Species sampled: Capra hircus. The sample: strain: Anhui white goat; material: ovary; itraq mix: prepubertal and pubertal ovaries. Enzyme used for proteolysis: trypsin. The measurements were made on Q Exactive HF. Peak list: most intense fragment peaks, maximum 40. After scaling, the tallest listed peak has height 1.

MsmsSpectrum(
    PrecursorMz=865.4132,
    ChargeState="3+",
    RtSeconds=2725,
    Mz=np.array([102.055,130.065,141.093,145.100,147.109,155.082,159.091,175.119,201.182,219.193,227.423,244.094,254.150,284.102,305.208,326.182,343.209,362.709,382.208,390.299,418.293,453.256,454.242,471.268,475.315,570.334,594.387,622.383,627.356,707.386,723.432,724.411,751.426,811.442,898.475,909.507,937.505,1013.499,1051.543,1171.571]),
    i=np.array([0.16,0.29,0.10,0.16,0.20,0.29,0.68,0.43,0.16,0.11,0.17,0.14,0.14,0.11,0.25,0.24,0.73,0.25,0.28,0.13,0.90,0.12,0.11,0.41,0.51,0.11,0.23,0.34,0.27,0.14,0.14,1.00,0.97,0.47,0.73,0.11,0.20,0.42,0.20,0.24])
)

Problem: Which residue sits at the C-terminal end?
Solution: That is arginine (R).

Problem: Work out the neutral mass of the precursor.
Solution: 2593.218 Da, found by subtracting 1.00728 from the m/z and multiplying the difference by 3.

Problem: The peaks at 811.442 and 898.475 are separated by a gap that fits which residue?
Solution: They sit 87.033 apart, and that matches serine (S) (residue mass 87.032).

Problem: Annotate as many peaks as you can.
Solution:
ion	m/z
y1 +R	175.119
y3 +PA	343.209
y4 +Q	471.268
y5 +V	570.334
y6 +G	627.356
y7 +P	724.411
y7++	362.709
y8 +S	811.442
y9 +S	898.475
y10 +N(deam)	1013.499
y12 +GT	1171.571
b1 +(itraq8)-I	418.293
b2 +G	475.315
b3 +F	622.383
b4 +E	751.426
b5 +W	937.505
b6 +N	1051.543
y3-NH3	326.182
y4-H2O	453.256
y4-NH3	454.242
y7-NH3	707.386
a1	390.299
a3	594.387
a4	723.432
a5	909.507
internal-PG	155.082
internal-NE	244.094
internal-PGV	254.150
internal-PGVQ	382.208
imm E	102.055
imm W	159.091

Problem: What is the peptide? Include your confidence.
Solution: (itraq8)-IGFEWNEDGAGTN(deam)SSPGVQPAR
P(correct): 0.99

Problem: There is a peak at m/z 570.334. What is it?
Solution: The ion y5 accounts for m/z 570.334: the last 5 residues (VQPAR), charge 1+.

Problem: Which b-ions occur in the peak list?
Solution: b1, b2, b3, b4, b5 and b6.

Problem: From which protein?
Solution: Serpin domain-containing protein (A0A8C2RUW2), residues 485 to 506; number of other genes with the same peptide: 2.